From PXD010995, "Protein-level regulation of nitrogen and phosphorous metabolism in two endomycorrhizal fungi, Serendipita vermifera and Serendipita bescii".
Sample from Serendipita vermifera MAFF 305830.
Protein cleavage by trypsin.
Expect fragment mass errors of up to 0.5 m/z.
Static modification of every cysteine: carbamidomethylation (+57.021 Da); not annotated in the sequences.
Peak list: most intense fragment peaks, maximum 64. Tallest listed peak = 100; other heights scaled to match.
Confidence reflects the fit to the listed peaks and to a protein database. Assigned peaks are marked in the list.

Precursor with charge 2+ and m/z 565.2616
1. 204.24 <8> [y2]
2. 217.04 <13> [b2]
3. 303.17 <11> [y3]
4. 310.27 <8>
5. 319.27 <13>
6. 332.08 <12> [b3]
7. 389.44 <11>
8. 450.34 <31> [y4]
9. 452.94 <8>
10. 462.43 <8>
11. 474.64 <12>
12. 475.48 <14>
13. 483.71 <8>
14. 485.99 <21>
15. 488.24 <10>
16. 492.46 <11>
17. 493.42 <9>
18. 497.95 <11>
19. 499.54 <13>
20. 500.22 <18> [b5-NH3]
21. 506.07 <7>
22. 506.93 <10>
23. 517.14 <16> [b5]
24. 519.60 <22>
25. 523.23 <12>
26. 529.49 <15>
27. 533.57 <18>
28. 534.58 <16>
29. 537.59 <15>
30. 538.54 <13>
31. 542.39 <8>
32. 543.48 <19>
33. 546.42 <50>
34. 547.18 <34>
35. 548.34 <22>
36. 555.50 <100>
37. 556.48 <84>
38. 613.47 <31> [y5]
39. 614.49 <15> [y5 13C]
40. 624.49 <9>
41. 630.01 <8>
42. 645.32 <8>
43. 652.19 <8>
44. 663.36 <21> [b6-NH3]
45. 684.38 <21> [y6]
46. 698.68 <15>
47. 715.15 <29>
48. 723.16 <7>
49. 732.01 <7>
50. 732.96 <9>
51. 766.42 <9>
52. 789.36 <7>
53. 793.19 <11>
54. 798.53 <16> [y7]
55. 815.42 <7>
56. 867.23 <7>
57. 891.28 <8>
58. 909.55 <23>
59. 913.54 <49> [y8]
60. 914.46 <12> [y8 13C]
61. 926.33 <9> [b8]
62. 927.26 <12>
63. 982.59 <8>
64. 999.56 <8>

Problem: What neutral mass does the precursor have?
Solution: M = (m/z − 1.00728) × 2 = 1128.509 Da.

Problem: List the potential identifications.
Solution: SEDNAYFVGK
Confidence: very strong, 99%

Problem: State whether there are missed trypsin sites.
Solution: The peptide contains none.

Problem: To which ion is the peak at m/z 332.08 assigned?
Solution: m/z 332.08, ion b3, the first 3 residues (SED), charge 1+.

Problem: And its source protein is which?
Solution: Hyaluronan/mRNA-binding protein domain-containing protein (M408DRAFT_297738, A0A0C3APM0), residues 281 to 290.